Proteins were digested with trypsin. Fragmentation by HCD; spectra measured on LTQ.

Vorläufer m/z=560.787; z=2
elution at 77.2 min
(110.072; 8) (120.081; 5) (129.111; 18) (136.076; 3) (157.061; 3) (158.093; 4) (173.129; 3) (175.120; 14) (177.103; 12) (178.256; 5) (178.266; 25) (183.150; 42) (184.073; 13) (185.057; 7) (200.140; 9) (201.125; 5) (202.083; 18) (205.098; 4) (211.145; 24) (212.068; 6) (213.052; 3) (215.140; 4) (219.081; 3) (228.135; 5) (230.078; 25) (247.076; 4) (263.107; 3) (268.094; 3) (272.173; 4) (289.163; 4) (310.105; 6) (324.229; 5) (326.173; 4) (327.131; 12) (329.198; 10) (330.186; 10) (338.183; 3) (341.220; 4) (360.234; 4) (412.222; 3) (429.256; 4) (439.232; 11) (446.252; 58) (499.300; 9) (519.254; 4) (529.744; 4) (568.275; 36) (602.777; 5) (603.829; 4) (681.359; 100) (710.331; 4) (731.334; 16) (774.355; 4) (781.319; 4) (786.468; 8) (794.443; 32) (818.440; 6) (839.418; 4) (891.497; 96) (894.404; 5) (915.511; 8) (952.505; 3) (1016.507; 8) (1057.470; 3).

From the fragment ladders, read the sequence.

The neutral mass is 1119.559 Da for the 2+ precursor at m/z 560.787.

y ions read from the C-terminal end; the starting point is water plus a proton (19.018):
y1 175.120: +156.102 = R
y2 338.183: +163.063 = Y
y3 439.232: +101.049 = T
y4 568.275: +129.043 = E
y5 681.359: +113.084 = L/I
y6 794.443: +113.084 = L/I
y7 891.497: +97.054 = P
How far from the last y ion to MH+? 229.07 = maybe D + N; order not shown

Take a proton (1.007) as the start and read the b series from the N-terminus:
b2 230.078: +229.071 = maybe D + N; order not shown
b3 327.131: +97.053 = P

Sequence with mass gaps: [gap 229.071]PLLETYR. Any L could be I.

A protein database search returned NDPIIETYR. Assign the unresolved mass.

229.071 Da is ND, whose residues add up to 229.070.
Its calculated mass is 1119.556 Da, and the precursor gives 1119.559.

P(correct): 0.99
Peak annotations: y1 +R at 175.120, y2 +Y at 338.183, y3 +T at 439.232, y4 +E at 568.275, y5 +I at 681.359, y6 +I at 794.443, y7 +P at 891.497, y7++ at 446.252, b2 +ND at 230.078, b3 +P at 327.131, y1-NH3 at 158.093, b2-H2O at 212.068, b2-NH3 at 213.052, b3-NH3 at 310.105, a2 at 202.083, internal PI-CO at 183.150, internal PI at 211.145, internal PII at 324.229, internal DPI at 326.173, imm. Y at 136.076